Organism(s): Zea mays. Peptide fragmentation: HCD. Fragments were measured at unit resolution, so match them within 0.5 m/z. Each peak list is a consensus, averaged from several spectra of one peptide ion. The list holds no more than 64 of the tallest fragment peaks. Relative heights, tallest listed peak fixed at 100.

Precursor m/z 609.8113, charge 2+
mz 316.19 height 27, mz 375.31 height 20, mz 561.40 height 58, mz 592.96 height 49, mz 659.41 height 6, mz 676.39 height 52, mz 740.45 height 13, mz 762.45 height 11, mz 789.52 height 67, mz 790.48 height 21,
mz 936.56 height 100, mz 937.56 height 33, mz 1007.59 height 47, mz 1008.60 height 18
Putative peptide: NPAFLDWEVK 0.99
Modifications: none; Chemical formula: C58H83N13O16; Bond coverage: 6 of 9; Residues the ladder does not order: N1-P2, E8-K10
Assignments:
375.31 y3
561.40 y4
676.39 y5
789.52 y6
936.56 y7
1007.59 y8
659.41 y5-NH3
790.48 y6 isotope
937.56 y7 isotope
1008.60 y8 isotope